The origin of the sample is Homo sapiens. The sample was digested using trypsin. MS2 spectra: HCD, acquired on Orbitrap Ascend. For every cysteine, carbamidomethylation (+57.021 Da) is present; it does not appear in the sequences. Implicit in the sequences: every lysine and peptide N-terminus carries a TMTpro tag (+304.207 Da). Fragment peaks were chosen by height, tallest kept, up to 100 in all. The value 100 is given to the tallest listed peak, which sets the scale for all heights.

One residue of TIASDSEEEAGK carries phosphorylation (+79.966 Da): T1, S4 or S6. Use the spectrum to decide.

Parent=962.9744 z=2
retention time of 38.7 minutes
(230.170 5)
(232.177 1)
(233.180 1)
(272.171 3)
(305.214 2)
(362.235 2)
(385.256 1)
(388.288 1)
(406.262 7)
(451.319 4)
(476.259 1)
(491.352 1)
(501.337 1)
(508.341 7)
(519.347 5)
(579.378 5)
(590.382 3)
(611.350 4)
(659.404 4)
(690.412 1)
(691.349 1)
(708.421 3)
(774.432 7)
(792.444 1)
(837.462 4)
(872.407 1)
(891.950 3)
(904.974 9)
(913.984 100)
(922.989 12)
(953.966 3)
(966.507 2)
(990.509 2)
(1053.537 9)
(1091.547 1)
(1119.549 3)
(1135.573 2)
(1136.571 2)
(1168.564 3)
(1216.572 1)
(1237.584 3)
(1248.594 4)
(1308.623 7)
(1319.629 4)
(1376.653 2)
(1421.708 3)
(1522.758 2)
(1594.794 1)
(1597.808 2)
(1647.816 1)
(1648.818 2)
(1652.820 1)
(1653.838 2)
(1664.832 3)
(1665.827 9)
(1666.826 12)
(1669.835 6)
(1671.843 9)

Agreement with b5 at 872.407, y7 at 1053.537 and y8 at 1168.564 is found for S4 but not for S6. The ion evidence from b1 at 406.262, b2 at 519.347 and b3 at 590.382 matches a modified S4 and not a modification on T1. The peptide is TIAS[+79.9663]DSEEEAGK; the site is S4.

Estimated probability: 0.99
Peaks accounted for:
451.319  y1
508.341  y2
579.378  y3
708.421  y4
837.462  y5
966.507  y6
1053.537  y7
1168.564  y8
406.262  b1
519.347  b2
590.382  b3
872.407  b5
690.412  y4-H2O
1237.584  y9-H3PO4
1308.623  y10-H3PO4
1421.708  y11-H3PO4
501.337  b2-H2O
659.404  b4-H3PO4
774.432  b5-H3PO4
990.509  b7-H3PO4
1119.549  b8-H3PO4
1248.594  b9-H3PO4
1319.629  b10-H3PO4
1376.653  b11-H3PO4
491.352  a2
913.984  prec-H3PO4 2+
953.966  prec-H2O 2+
305.214  whole tag